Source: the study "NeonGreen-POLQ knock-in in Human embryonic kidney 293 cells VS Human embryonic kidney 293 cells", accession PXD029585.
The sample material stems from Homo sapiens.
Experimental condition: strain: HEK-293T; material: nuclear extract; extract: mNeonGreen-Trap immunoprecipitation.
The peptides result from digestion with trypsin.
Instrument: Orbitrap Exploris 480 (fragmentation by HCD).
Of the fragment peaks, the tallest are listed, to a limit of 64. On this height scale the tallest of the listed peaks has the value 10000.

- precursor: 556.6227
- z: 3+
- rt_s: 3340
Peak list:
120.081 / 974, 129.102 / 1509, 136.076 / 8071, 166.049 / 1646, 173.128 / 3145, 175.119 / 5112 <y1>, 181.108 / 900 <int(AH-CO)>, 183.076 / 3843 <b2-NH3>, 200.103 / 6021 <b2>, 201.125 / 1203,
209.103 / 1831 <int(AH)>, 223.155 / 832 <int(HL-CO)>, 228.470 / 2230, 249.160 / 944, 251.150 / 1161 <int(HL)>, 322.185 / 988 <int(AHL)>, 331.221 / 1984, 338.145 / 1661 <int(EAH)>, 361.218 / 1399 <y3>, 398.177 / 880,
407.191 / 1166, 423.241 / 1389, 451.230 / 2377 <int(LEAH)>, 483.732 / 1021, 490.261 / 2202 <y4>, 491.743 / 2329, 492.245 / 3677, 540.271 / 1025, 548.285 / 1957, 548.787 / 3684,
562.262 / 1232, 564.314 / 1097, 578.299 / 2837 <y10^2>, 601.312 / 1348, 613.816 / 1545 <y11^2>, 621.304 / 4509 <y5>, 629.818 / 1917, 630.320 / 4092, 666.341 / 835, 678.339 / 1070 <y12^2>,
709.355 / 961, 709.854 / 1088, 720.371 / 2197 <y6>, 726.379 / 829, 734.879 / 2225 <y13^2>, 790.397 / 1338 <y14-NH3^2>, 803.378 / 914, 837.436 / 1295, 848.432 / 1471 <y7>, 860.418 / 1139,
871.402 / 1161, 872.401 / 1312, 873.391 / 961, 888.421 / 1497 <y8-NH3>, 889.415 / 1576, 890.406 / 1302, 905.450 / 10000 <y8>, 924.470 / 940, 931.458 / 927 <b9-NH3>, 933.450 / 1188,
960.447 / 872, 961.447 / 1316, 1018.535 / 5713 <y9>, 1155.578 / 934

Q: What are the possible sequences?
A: {"AQLEAHLGQVMESVR": "almost certain, 99%"}

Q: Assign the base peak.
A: Ion y8 is the peak at m/z 905.450: the last 8 residues (GQVMESVR), charge 1+.

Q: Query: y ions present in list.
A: y1, y3, y4, y5, y6, y7, y8, y9, y10, y11, y12 and y13.